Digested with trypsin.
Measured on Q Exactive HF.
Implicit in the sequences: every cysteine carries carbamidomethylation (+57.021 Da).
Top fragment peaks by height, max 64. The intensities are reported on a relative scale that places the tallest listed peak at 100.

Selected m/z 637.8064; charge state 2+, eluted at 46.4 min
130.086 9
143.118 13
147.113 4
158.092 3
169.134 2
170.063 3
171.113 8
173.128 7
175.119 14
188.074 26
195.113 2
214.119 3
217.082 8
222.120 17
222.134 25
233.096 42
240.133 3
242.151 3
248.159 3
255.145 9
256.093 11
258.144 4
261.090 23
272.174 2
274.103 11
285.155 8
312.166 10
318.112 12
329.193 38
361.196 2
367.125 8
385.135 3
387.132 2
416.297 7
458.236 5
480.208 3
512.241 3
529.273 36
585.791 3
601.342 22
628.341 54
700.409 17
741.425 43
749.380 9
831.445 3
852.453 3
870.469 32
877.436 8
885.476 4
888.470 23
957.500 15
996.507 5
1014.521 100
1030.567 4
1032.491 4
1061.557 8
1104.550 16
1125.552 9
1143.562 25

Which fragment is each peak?
VA-CO internal at 143.12 | y1-NH3+ at 158.09 | VA internal at 171.11 | y1+ at 175.12 | SE internal at 217.08 | a2+ at 233.10 | y2-NH3+ at 255.15 | EGS-H2O internal at 256.09 | b2+ at 261.09 | y2+ at 272.17 | EGS internal at 274.10 | y3-NH3+ at 312.17 | b3+ at 318.11 | y3+ at 329.19 | b4-H2O+ at 387.13 | y4+ at 458.24 | y5-NH3+ at 512.24 | y5+ at 529.27 | y6+ at 628.34 | y7+ at 741.43 | y8-H2O+ at 852.45 | y8+ at 870.47 | y9+ at 957.50 | y10-H2O+ at 996.51 | y10+ at 1014.52 | y11-H2O+ at 1125.55 | y11+ at 1143.56

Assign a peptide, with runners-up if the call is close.
MEGSEIVAEGPR (very high, 99%)

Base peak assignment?
Peak m/z 1014.521 -> y10+: the last 10 residues (GSEIVAEGPR), charge 1+.